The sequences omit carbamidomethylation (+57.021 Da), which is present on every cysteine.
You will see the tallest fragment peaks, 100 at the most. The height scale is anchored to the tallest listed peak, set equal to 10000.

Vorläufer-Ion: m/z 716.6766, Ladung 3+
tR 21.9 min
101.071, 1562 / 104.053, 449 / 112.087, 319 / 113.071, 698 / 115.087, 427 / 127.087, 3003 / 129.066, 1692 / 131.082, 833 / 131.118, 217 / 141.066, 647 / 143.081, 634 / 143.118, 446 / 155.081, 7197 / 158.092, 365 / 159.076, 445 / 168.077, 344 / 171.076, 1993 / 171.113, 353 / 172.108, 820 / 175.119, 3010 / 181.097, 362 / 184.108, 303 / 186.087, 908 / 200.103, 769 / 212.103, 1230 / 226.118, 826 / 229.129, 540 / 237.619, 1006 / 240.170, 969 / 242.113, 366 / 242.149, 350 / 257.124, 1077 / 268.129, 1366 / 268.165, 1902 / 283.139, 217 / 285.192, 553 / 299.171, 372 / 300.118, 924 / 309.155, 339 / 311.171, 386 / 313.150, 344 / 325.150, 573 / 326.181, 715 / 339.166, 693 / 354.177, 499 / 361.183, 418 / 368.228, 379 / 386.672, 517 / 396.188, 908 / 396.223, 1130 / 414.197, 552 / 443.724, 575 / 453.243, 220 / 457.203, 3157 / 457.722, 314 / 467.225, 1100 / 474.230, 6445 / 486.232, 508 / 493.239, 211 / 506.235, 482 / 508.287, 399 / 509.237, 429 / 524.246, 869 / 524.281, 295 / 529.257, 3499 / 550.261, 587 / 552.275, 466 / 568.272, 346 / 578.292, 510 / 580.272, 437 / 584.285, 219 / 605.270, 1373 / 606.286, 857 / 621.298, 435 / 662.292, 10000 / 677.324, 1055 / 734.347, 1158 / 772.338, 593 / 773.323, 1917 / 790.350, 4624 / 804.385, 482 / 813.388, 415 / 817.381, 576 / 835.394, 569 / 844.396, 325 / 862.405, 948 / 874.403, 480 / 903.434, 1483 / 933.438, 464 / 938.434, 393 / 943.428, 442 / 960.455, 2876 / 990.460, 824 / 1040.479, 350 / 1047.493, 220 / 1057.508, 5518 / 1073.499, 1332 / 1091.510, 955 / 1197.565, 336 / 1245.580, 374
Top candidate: GAAGPP(ox)GPP(ox)GAAGTPGLQGMP(ox)GER
Chance of being right: 85%
PTMs: oxidation on P6, oxidation on P9 and oxidation on P21
Elemental formula: C89H142N28O32S
Share of listed intensity explained: 85%
Protein match: Collagen alpha-1(III) chain (COL3A1, P02461)
Location: 708-731
Organism: Homo sapiens
Assigned peaks: {"y6": 662.292, "int(GP)": 155.081, "y4": 474.230, "y10": 1057.508, "y7": 790.350, "y10^2": 529.257, "y4-17": 457.203, "y1": 175.119, "int(GP-28)": 127.087, "y9": 960.455, "int(P(ox)G)": 171.076, "y7-17": 773.323, "int(PGL)": 268.165, "b2": 129.066, "a2": 101.071, "y8": 903.434, "y5": 605.270, "int(GPP(ox))": 268.129, "b14-18": 1073.499, "b9": 734.347, "int(PGLQ)": 396.223, "b6": 467.225, "b4": 257.124, "y4^2": 237.619, "b14": 1091.510, "b11": 862.405, "int(P(ox)GE)": 300.118, "int(QG)": 186.087, "b7": 524.246, "int(GT-28)": 131.082, "int(AGP)": 226.118, "b13": 990.460, "a3": 172.108, "b3": 200.103, "a5": 326.181, "int(AGPP(ox))": 339.166, "int(GT-18)": 141.066, "int(AA)": 143.081, "y7-18": 772.338, "int(GPP(ox)G)": 325.150, "a4": 229.129, "y7-18^2": 386.672, "b5": 354.177, "b7-18": 506.235, "b12": 933.438, "imm(M)": 104.053, "int(GL-28)": 143.118, "int(GT)": 159.076, "y9-17": 943.428, "b8": 621.298, "int(P(ox)GPP(ox)GA)": 509.237, "int(AA-28)": 115.087, "y3": 361.183, "b16": 1245.580, "int(GLQ)": 299.171, "int(P(ox)GA)": 242.113, "y1-17": 158.092, "y3^2": 181.097, "int(GL)": 171.113, "int(LQ)": 242.149, "y10-17": 1040.479, "int(P(ox)GAA)": 313.150, "y12-18": 1197.565, "b11-18": 844.396, "imm(R-17)": 112.087, "int(PGLQG)": 453.243, "int(PGLQGM)": 584.285}

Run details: The sample comes from Homo sapiens. Sample conditions: material: Dupuytren's cord explant tissue; clinical group: Dupuytren's disease. Proteolysis: trypsin. Source instrument: Q Exactive.